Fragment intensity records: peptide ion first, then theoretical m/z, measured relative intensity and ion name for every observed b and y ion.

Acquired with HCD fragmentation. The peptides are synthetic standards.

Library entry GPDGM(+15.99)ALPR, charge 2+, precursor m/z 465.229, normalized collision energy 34
155.0815	63 b2
175.1190	72 y1
270.1085	47 b3
272.1717	100 y2
327.1299	7 b4
385.2558	39 y3
436.7184	44 y8++
456.2929	83 y4
545.2025	5 b6
603.3283	15 y5
660.3497	71 y6
775.3767	96 y7

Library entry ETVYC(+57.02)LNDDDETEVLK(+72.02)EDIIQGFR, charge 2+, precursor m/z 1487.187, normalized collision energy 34
175.1190	47 y1
231.0975	13 b2
330.1660	26 b3
379.2088	48 y3
507.2674	58 y4
620.3515	65 y5
733.4355	59 y6
848.4625	51 y7
977.5051	86 y8
1177.6212	76 y9
1290.7052	100 y10
1389.7737	18 y11
1518.8163	20 y12

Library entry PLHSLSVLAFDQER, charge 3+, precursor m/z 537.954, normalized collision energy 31
175.1190	24 y1
211.1441	5 b2
218.1212	1 b4++
274.1272	4 y4++
274.6632	2 b5++
304.1616	5 y2
318.1792	9 b6++
347.6614	11 y5++
348.2030	7 b3
367.7134	7 b7++
383.1799	2 y6++
424.2554	6 b8++
432.2201	45 y3
435.2350	10 b4
459.7740	1 b9++
533.3082	1 b10++
547.2471	63 y4
548.3191	14 b5
590.8217	1 b11++
635.3511	34 b6
694.3155	100 y5
734.4196	34 b7
765.3526	89 y6
847.5036	17 b8
878.4366	18 y7
918.5407	8 b9
977.5051	1 y8
1064.5371	1 y9
1065.6091	1 b10

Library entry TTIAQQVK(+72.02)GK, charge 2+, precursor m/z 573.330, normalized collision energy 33
147.1128	6 y1
203.1026	39 b2
204.1343	21 y2
316.1867	10 b3
316.1923	10 y5++
380.2216	2 y6++
387.2238	5 b4
404.2504	44 y3
415.7402	2 y7++
472.2822	3 y8++
503.3188	26 y4
515.2824	5 b5
631.3774	25 y5
643.3409	4 b6
742.4094	24 b7
759.4359	32 y6
830.4730	100 y7
943.5571	43 y8
1044.6047	3 y9